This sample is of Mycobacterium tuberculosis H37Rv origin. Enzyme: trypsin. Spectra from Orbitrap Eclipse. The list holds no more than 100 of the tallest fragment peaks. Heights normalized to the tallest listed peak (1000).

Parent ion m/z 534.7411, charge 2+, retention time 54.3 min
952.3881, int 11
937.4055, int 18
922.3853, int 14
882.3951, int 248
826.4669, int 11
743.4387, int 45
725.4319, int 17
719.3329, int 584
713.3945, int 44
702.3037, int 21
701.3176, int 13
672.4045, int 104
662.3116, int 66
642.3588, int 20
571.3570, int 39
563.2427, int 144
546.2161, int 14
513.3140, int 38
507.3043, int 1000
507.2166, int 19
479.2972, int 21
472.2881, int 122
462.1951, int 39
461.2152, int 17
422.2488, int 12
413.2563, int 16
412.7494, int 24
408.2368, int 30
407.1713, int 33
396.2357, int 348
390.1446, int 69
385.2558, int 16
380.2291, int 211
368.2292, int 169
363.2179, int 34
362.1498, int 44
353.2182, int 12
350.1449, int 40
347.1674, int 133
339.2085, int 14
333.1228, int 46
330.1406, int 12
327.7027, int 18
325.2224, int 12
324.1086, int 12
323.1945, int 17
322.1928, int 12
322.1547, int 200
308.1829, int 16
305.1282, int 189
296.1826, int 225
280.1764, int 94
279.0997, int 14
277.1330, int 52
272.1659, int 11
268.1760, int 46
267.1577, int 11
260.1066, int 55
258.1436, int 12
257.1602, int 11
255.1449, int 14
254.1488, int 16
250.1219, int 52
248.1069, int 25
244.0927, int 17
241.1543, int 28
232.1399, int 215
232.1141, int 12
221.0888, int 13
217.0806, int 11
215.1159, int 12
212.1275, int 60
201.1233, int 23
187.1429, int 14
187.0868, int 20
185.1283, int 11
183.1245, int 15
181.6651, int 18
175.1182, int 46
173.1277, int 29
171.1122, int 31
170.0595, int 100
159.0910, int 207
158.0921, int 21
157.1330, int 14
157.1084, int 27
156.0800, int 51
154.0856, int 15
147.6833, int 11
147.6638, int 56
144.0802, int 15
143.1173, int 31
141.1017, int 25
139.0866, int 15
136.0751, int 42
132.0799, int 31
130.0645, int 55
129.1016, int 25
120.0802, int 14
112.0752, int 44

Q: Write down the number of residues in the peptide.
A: Peptide length = 9 residues.

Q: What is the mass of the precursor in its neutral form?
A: Subtract 1.00728 from the m/z and multiply the result by 2: 1067.468 Da.

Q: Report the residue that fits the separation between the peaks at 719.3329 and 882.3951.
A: With a residue mass of 163.0633, tyrosine (Y) matches the gap of 163.0622.

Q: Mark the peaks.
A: y1 +R (175.1182) | y2 +G (232.1399) | y3 +D (347.1674) | y4 +D (462.1951) | y5 +T (563.2427) | y6 +V (662.3116) | y7 +G (719.3329) | y8 +Y (882.3951) | b3 +WYG (407.1713) | y1-18 (157.1084) | y1-17 (158.0921) | y2-17 (215.1159) | y3-17 (330.1406) | y5-17 (546.2161) | y7-18 (701.3176) | y7-17 (702.3037) | a2 (322.1547) | int(GVT) (258.1436) | immonium Y (136.0751) | immonium W (159.0910)

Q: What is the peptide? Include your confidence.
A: WYGVTDDGR (confident)

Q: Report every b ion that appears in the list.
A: b3.

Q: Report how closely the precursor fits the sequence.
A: The error is +0.4 ppm, given a calculated m/z of 534.7409.